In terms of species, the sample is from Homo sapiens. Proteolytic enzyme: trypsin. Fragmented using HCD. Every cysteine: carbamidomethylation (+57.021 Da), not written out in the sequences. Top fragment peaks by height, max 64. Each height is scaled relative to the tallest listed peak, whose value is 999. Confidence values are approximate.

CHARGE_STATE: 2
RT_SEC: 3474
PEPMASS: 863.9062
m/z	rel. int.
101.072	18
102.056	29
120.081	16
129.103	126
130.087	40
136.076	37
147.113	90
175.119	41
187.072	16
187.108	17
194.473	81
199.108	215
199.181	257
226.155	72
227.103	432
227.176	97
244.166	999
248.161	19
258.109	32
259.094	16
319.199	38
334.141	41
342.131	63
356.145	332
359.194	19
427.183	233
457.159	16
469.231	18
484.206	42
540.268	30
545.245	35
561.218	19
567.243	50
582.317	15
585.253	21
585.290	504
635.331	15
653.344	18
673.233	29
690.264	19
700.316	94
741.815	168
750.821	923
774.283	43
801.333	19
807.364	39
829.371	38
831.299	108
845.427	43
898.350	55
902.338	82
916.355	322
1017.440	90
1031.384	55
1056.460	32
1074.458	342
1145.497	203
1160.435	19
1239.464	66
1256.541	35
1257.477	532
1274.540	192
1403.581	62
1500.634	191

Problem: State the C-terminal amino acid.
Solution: K = lysine.

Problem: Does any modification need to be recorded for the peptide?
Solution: Nope.

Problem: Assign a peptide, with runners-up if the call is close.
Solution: LLPEEAGTSEDPEDPK, 99%

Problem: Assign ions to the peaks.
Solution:
244.166 → y2
750.821 → y14^2+
585.290 → y5
227.103 → int PE
1074.458 → y10
356.145 → int PEE
199.181 → a2
427.183 → int PEEA
199.108 → int PE-CO
1145.497 → y11
1274.540 → y12
1500.634 → y14
741.815 → y14-H2O^2+
129.103 → y1-H2O
227.176 → b2
700.316 → y6
1017.440 → y9
147.113 → y1
226.155 → y2-H2O
342.131 → int EDP
1403.581 → y13
484.206 → int PEEAG
130.087 → y1-NH3
807.364 → y15^2+
258.109 → int EAG
102.056 → immonium E
585.253 → int PEEAGT
359.194 → y3
653.344 → b6
469.231 → int LPEE
259.094 → int EE
457.159 → int DPED
582.317 → b5

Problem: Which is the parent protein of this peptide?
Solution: Bcl-2/adenovirus E1B 19 kDa-interacting protein 2-like protein (BNIPL, Q7Z465), residues 47 to 62.

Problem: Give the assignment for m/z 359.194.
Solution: m/z 359.194 = y3; the last 3 residues (DPK), charge 1+.

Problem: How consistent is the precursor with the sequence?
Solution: The calculated value is m/z 863.9045, and the resulting error is +1.9 ppm.